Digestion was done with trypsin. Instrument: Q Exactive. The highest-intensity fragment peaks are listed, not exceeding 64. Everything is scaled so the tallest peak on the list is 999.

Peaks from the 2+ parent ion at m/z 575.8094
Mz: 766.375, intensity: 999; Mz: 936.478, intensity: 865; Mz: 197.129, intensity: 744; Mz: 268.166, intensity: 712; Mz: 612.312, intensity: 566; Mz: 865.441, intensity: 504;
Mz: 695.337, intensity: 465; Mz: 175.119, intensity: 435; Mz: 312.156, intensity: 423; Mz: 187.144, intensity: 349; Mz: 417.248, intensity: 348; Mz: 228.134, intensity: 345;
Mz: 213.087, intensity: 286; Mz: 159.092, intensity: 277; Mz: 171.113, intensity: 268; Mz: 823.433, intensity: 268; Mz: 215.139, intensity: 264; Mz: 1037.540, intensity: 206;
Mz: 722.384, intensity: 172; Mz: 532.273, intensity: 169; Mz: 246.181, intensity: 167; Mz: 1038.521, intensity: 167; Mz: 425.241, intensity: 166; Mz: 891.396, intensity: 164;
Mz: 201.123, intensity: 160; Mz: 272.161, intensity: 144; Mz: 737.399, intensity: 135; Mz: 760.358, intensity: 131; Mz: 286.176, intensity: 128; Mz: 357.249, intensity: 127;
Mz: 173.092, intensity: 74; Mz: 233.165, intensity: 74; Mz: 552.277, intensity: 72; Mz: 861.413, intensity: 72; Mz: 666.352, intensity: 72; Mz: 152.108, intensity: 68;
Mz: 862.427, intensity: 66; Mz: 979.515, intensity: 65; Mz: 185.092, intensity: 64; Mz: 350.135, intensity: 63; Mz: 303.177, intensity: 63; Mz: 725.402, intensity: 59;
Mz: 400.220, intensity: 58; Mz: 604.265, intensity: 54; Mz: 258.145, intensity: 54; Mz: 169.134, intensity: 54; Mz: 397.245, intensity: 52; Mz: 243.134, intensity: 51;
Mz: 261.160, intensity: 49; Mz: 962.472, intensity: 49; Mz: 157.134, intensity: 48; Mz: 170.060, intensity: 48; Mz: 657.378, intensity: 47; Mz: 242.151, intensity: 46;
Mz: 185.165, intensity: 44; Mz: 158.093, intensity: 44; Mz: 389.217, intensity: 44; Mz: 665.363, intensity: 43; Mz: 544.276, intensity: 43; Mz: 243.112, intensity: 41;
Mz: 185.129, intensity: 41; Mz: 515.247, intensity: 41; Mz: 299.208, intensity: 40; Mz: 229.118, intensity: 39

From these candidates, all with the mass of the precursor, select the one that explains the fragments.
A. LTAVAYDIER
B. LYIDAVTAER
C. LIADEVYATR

A, that is, LTAVAYDIER. b and y ions matched in the spectrum: 9 for A, 2 for B and 2 for C.

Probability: 99%
Fragment annotation: 175.12 [y1], 417.25 [y3], 532.27 [y4], 695.34 [y5], 766.38 [y6], 865.44 [y7], 936.48 [y8], 215.14 [b2], 286.18 [b3], 158.09 [y1-NH3], 400.22 [y3-NH3], 515.25 [y4-NH3], 197.13 [b2-H2O], 268.17 [b3-H2O], 187.14 [a2], 171.11 [internal-AV], 173.09 [internal-TA], 201.12 [internal-DI-CO], 229.12 [internal-DI], 242.15 [internal-AVA], 243.13 [internal-IE], 272.16 [internal-TAV], 350.14 [internal-AYD]